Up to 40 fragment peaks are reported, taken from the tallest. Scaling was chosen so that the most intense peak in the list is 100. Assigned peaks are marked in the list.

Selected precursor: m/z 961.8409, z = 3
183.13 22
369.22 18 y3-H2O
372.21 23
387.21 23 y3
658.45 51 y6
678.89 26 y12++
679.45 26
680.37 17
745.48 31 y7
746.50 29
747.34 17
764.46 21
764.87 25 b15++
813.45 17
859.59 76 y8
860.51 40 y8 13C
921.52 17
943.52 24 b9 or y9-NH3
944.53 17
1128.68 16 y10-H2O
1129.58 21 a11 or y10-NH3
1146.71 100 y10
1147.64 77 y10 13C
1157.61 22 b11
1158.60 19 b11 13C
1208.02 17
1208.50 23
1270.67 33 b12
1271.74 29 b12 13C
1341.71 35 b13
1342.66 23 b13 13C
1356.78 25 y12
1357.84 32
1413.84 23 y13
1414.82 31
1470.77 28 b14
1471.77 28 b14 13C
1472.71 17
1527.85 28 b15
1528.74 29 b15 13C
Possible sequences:
1. VAQDGTFSHTILAEGPLWTNSGTILVR (0.90)
Calculated mass: 2882.4927 Da; Precursor mass error: +2.8 ppm; Bond coverage: 10 of 26; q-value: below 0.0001; Protein: PEFG-CTERM sorting domain-containing protein (Nmar_0342, A9A454); Organism: Nitrosopumilus maritimus; Measured neutral mass: 2882.501 Da; Stretches of unproven order: V1-I11, P16-L17, W18-T19, G22-I24, L25-R27

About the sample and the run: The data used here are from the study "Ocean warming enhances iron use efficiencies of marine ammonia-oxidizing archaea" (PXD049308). Sample species: Nitrosopumilus maritimus SCM1. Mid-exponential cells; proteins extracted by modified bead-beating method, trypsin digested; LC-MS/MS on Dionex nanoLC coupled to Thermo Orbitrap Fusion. The sample: strain: SCM1; material: whole cells; medium: trace metal clean medium with 1 mM ammonia. Proteolytic enzyme: trypsin. These spectra were measured on Orbitrap Fusion. Fragment masses are of low resolution, good to about 0.5 m/z.